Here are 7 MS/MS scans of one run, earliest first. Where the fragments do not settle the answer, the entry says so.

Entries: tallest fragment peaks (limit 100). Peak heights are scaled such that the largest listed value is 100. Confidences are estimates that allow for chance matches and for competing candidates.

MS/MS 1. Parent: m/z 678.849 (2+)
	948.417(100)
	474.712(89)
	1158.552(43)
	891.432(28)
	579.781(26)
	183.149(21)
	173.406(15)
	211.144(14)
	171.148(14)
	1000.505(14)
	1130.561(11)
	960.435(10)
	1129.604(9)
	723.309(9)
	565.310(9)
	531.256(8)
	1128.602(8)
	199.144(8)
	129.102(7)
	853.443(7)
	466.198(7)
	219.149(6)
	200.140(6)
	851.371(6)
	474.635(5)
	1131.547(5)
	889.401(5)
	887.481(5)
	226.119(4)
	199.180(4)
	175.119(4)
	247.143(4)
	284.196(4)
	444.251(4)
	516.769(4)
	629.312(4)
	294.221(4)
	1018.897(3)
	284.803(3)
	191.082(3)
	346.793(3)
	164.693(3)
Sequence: unknown
Neutral mass: 1355.683 Da

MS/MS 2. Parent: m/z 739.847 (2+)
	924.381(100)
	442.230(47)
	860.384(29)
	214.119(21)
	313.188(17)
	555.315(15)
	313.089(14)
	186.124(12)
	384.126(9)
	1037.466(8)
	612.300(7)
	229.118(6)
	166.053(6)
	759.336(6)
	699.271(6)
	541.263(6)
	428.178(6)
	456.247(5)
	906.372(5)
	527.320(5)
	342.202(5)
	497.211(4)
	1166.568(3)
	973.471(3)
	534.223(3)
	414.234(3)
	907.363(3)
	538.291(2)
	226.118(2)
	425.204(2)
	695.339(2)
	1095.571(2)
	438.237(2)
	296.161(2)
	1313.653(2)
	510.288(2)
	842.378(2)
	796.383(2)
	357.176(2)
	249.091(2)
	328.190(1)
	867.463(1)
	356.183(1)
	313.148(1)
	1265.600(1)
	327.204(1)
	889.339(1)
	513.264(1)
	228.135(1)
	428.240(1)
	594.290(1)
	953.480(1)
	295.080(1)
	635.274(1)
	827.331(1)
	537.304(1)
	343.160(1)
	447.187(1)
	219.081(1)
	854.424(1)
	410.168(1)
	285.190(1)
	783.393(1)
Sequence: no confident match
Neutral mass: 1477.679 Da

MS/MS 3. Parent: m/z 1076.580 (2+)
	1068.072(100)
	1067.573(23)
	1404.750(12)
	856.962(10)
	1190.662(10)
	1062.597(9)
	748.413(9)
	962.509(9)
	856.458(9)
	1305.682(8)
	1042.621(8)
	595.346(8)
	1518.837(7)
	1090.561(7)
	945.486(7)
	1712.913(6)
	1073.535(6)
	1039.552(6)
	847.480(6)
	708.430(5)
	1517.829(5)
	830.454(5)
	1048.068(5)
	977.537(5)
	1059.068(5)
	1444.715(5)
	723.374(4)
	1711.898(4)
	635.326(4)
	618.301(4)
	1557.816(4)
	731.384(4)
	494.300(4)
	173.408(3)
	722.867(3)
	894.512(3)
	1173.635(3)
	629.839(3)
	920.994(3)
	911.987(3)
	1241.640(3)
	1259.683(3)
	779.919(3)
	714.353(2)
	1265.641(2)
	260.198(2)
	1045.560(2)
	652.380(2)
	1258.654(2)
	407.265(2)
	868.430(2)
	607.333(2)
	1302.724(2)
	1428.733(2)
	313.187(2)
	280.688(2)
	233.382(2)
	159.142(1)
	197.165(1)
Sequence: no peptide assigned
Neutral mass: 2151.145 Da

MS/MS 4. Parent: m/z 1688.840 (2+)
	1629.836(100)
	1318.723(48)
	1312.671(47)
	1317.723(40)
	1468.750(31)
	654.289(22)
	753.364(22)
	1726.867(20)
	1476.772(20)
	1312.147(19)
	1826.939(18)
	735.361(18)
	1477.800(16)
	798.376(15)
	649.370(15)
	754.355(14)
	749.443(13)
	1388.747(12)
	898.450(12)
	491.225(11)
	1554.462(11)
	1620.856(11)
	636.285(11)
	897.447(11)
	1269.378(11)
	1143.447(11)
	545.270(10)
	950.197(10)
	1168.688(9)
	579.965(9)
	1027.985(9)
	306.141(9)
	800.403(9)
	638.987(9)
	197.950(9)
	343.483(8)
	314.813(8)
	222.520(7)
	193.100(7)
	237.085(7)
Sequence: no reliable match
Neutral mass: 3375.665 Da

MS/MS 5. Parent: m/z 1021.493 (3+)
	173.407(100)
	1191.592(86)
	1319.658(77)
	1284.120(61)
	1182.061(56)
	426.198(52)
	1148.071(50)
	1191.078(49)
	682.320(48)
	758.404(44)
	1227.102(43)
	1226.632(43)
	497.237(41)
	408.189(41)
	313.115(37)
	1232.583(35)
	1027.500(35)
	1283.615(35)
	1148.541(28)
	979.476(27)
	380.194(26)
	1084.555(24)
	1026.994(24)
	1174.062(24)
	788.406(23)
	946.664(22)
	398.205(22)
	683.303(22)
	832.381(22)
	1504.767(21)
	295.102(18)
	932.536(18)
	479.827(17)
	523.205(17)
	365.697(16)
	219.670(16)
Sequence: none found
Neutral mass: 3061.457 Da

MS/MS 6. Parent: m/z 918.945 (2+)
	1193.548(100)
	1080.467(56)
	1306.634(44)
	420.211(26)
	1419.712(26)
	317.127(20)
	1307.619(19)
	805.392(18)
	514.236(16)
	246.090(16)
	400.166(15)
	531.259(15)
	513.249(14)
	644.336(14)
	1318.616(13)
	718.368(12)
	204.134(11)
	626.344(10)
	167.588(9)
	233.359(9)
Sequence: no peptide assigned
Neutral mass: 1835.875 Da

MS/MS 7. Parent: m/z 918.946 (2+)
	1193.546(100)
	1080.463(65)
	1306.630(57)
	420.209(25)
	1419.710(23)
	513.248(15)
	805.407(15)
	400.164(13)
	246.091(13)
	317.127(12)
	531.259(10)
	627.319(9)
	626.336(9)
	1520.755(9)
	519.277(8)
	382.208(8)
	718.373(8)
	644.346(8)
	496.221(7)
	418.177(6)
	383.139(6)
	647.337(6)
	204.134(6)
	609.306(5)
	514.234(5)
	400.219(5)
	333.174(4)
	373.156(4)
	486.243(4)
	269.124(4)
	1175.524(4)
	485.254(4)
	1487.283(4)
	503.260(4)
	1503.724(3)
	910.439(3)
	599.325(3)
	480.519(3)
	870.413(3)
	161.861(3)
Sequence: no peptide assigned
Neutral mass: 1835.877 Da

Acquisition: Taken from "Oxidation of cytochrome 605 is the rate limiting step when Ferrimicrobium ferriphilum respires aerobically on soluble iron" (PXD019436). Species: Ferrimicrobium acidiphilum DSM 19497. Recorded for this sample: strain: DSM 19497; material: cells. Protein cleavage by trypsin. Instrument used: Orbitrap Fusion. Fragmentation used: HCD.